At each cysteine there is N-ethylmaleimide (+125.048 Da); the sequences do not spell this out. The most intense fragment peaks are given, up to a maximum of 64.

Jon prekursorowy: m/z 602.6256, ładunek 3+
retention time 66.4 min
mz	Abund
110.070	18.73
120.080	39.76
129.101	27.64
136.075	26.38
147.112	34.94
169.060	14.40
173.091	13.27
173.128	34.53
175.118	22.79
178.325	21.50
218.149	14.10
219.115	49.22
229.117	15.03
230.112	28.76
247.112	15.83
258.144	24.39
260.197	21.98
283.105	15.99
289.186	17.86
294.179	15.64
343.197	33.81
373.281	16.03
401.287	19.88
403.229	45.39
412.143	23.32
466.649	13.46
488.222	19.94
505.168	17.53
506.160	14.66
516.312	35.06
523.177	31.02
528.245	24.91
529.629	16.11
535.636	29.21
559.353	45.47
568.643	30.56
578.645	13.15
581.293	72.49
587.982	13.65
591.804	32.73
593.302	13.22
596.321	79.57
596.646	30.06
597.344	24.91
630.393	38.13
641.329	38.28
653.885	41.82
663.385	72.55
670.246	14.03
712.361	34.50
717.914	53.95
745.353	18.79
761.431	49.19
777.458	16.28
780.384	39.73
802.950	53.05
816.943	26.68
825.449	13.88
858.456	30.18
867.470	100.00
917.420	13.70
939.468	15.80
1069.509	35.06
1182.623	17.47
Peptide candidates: {"M(ox)VDYVIDELALHDEK": "high"}
Chemical formula: C79H124N18O28S | Theoretical neutral mass: 1804.8553 Da | Share of listed intensity explained: 27% | Backbone bonds with an ion: 8 of 14 | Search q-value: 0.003 | Neutral mass: 1804.855 Da
What each peak is: 147.112 = y1, 528.245 = y4, 641.329 = y5, 712.361 = y6, 825.449 = y7, 1069.509 = y9, 1182.623 = y10, 591.804 = y10^2+, 780.384 = y13^2+, 247.112 = b2, 129.101 = y1-H2O, 258.144 = y2-H2O, 219.115 = a2, 581.293 = parent-CH4SO^3+, 110.070 = imm H, 136.075 = imm Y

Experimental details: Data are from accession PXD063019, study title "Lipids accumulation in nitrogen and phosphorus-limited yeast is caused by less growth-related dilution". Species in the dataset: Yarrowia lipolytica and Rhodotorula toruloides. Digestion enzyme: trypsin. Fragmentation was done with HCD.